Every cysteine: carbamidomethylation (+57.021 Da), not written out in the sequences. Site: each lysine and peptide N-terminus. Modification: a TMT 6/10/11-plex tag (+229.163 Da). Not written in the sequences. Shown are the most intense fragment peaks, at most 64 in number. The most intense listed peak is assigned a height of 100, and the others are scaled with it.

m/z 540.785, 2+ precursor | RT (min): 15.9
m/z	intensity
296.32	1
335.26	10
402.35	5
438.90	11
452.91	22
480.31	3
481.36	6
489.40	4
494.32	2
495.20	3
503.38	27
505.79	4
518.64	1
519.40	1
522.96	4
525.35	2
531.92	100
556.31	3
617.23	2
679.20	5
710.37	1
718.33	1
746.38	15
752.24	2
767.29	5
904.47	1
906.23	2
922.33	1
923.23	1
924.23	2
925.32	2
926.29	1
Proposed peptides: {"TAPGPGGHTG": 0.99}
Calculated monoisotopic mass: 1079.5563 Da
Bond coverage: 5 of 9
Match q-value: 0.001
Measured neutral mass: 1079.555 Da
Residues whose order the peaks leave open: T1-A2, P3-G4, P5-G7
Ion assignments: 402.35 b2, 452.91 b8++, 481.36 b3-H2O, 503.38 b9++, 525.35 y6, 531.92 prec-H2O++, 556.31 b4, 679.20 y8, 767.29 b7

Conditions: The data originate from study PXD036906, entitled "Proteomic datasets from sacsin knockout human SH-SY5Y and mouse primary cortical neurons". Species sampled: Mus musculus. The digesting enzyme was trypsin. Which fragmentation method? CID. MS2 resolution: low (0.5 m/z tolerance).